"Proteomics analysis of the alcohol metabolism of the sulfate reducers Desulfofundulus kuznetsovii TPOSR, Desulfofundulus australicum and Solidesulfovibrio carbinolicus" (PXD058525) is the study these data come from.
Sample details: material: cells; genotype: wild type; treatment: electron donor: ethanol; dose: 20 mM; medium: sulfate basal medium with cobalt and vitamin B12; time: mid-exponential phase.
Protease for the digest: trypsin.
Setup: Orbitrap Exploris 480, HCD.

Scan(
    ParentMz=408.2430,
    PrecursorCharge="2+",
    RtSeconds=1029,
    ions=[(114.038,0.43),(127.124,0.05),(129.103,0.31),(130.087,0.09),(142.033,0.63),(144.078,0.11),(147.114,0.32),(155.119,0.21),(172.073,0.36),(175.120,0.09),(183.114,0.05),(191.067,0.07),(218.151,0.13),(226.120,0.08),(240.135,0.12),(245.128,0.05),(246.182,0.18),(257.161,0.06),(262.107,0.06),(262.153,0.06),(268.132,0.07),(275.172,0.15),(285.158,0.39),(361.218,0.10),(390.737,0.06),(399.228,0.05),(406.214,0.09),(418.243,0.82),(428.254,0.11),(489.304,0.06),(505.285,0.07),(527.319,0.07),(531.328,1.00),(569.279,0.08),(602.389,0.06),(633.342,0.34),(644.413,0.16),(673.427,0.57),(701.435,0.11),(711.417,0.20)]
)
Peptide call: NGLLGVSR 99%
Mods: none
Elemental formula: C34H62N12O11
Precursor error: +6.5 ppm
Backbone bonds with an ion: 7 of 7
Protein: Chemotaxis protein CheA (C3Y92_11455, A0A4V0YQX3)
Location: 78-85
Precursor neutral mass: 814.471 Da
Order not shown by the fragments: none
Fragment ions:
  144.078 a2
  172.073 b2
  175.120 y1
  245.128 y2-NH3
  257.161 a3
  262.153 y2
  268.132 b3-NH3
  285.158 b3
  361.218 y3
  418.243 y4
  531.328 y5
  644.413 y6
  701.435 y7